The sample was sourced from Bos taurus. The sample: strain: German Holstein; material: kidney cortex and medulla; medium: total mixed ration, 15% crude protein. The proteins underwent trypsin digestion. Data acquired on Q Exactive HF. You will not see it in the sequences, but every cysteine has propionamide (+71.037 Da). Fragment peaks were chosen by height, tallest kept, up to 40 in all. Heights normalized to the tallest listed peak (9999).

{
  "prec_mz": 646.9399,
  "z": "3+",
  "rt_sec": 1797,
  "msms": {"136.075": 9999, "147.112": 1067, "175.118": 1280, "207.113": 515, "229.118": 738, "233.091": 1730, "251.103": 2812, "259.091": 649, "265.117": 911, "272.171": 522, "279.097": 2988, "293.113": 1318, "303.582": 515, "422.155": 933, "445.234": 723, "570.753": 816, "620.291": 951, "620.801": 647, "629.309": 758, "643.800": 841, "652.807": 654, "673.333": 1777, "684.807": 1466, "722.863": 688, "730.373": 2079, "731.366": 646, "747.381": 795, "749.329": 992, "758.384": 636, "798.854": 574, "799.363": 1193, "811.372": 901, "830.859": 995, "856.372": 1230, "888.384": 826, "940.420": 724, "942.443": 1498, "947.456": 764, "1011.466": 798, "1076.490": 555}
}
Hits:
- YDYEEVEAEGANKM(ox)M(ox)K - 0.99
PTMs: oxidation on M14 and oxidation on M15 | Molecular formula: C81H123N19O32S2 | Error: -2.3 ppm | Bonds covered: 10 of 15 | Order taken from the database: G10-M15
Assigned peaks: 136.075 imm. Y, 279.097 b2, 251.103 a2, 684.807 y12++, 293.113 internal YE, 856.372 y15-CH4SO++, 147.112 y1, 830.859 y14++, 749.329 y13++, 620.291 y11++, 422.155 internal YEE, 265.117 internal YE-CO, 811.372 y7, 888.384 y15++, 570.753 y10++, 1011.466 y9, 747.381 y7-CH4SO, 947.456 y9-CH4SO, 229.118 internal EV, 940.420 y8, 652.807 y12-CH4SO++, 259.091 internal EE